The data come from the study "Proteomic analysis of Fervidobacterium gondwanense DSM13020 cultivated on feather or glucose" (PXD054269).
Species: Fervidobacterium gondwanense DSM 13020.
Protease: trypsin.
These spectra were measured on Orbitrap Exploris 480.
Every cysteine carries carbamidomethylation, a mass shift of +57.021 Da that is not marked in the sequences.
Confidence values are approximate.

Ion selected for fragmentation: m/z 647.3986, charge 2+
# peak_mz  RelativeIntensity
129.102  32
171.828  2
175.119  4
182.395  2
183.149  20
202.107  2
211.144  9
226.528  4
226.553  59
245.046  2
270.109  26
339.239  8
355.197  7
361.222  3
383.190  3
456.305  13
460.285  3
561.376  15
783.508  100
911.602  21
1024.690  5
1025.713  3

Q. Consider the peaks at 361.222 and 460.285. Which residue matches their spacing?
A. The spacing comes out at 99.063. That corresponds to valine (V), residue mass 99.068.

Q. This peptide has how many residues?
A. A total of 12 residues.

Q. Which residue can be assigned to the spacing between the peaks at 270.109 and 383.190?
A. The distance between the peaks is 113.081, which fits the residue mass of leucine or isoleucine (L/I), 113.084.

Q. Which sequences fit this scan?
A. {"GDPIKPLLVSVR": "99%"}

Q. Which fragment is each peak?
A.
  175.119 y1+ +R
  361.222 y3+ +SV
  460.285 y4+ +V
  783.508 y7+ +PLL
  911.602 y8+ +K
  456.305 y8++
  1024.690 y9+ +I
  561.376 y10++ +P
  270.109 b3+ +GDP
  383.190 b4+ +I
  355.197 a4+
  183.149 int PI-CO
  211.144 int PI
  339.239 int PIK